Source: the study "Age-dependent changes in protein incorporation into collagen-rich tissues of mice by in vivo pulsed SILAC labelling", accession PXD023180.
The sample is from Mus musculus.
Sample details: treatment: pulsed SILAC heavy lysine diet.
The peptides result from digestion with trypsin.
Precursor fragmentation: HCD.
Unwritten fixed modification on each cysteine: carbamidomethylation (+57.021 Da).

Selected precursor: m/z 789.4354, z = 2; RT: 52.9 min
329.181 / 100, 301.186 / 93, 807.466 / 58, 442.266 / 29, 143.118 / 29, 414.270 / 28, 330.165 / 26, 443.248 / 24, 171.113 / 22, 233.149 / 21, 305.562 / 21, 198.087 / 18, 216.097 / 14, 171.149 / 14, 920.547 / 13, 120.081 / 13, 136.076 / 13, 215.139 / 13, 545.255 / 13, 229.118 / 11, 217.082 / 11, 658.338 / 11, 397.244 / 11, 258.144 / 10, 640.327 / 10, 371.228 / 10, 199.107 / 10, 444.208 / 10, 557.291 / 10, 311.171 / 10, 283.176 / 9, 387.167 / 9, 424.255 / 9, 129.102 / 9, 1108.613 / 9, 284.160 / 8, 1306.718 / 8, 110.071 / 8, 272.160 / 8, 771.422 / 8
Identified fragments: [(807.466, "y9"), (920.547, "y10 +L"), (1108.613, "y12 +GM"), (1306.718, "y14 +PT"), (171.113, "b2 +GL"), (272.160, "b3 +T"), (143.118, "a2"), (258.144, "internal LSG"), (387.167, "internal PTGM")]
Peptide call: GLTPTGMLPSGVLSGGK(+6.02)
Confidence in the match: 80%
Precursor neutral mass: 1576.856 Da